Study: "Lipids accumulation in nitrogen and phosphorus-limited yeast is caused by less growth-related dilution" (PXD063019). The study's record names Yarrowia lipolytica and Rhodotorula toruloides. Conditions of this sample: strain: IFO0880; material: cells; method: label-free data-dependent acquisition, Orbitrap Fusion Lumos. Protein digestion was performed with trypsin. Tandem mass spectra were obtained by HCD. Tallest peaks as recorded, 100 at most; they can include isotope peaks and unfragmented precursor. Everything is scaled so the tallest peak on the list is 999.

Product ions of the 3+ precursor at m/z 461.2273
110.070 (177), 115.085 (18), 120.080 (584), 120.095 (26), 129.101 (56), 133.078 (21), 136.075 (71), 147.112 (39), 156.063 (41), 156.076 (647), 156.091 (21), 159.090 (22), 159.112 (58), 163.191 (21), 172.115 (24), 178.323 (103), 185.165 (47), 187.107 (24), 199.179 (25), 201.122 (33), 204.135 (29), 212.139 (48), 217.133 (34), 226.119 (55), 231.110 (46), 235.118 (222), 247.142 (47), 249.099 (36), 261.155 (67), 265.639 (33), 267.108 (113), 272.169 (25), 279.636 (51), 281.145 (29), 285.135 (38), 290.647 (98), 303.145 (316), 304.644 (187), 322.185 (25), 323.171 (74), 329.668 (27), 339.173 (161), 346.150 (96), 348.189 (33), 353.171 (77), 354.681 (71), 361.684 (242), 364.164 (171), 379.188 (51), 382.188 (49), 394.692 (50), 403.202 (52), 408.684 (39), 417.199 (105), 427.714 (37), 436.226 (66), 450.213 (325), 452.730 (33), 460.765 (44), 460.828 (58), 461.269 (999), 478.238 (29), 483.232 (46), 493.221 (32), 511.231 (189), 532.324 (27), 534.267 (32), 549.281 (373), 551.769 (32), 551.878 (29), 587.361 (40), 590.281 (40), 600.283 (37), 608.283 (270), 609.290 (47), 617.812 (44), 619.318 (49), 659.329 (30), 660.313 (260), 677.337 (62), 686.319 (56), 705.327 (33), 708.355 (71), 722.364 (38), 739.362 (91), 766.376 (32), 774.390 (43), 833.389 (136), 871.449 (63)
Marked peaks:
y1+	156.08
y2+	303.15
y3+	450.21
y4+	549.28
y5+	677.34
y5++	339.17
y6+	774.39
y7+	871.45
y7++	436.23
y10++	617.81
b3+	382.19
b4+	511.23
b5+	608.28
b5++	304.64
b6+	705.33
b6++	353.17
b7+	833.39
b7++	417.20
y2-H2O+	285.14
y5-NH3+	660.31
y6-NH3++	379.19
y7-NH3++	427.71
b4-H2O+	493.22
b5-H2O+	590.28
b7-NH3++	408.68
a2+	217.13
a4+	483.23
PQ internal	226.12
PH internal	235.12
VF internal	247.14
HE-H2O internal	249.10
HE internal	267.11
PPQ internal	323.17
PHE-H2O internal	346.15
PHE internal	364.16
imm. H	110.07
imm. F	120.08
b5+ isotope	609.29
Rank 1: FPHEPPQVFFH, almost certain
Mods: none
Chemical formula: C69H88N16O15
Calculated mass: 1380.6615 Da
Matched intensity: 62%
Backbone bonds with an ion: 9 of 10
Cleavage: one end was not made by the enzyme
Residues whose order the peaks leave open: P2-H3